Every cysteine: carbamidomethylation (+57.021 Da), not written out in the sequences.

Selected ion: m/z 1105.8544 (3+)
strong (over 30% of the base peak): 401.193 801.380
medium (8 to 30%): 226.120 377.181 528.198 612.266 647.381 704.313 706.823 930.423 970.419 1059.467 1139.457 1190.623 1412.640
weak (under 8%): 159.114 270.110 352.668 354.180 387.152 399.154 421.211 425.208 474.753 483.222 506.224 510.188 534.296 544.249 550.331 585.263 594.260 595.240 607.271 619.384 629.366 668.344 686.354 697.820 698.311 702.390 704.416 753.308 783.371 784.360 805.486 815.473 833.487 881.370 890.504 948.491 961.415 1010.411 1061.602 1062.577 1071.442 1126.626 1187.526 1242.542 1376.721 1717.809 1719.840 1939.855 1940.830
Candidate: SVPPPELIGPM[Oxidation]LEPGDEEPQQEEPPTESRD, very likely
Formula: C141H219N35O55S; Calculated monoisotopic mass: 3314.5136 Da; Matched intensity: 79%; Protein: X antigen family member 3 (XAGE3, Q8WTP9); Position in protein: 16-45; Measured neutral mass: 3314.541 Da
Ion assignments: 159.114 is a2 | 226.120 is internal PQ | 270.110 is internal PGD | 352.668 is y6++ | 354.180 is internal PQQ | 377.181 is y3 | 387.152 is internal QEE | 399.154 is internal EPGD | 401.193 is y7++ | 421.211 is internal PPPE | 425.208 is internal EPPT | 483.222 is internal EPQQ | 506.224 is y4 | 528.198 is internal PGDEE | 534.296 is internal PPPEL | 550.331 is internal PPELI | 585.263 is y10-H2O++ | 607.271 is y5 | 612.266 is internal PQQEE | 647.381 is internal PPPELI | 668.344 is internal PPTESR | 697.820 is y12-H2O++ | 698.311 is y12-NH3++ | 702.390 is b7-H2O | 706.823 is y12++ | 783.371 is y7-H2O | 784.360 is y7-NH3 | 801.380 is y7 | 805.486 is a8 | 815.473 is b8-H2O | 833.487 is b8 | 890.504 is b9 | 930.423 is y8 | 961.415 is y17-H2O++ | 970.419 is y17++ | 1059.467 is y9 | 1187.526 is y10 | 1376.721 is b13 | 1412.640 is y12

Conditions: The sample was taken from Homo sapiens. Note that fragmentation was by HCD.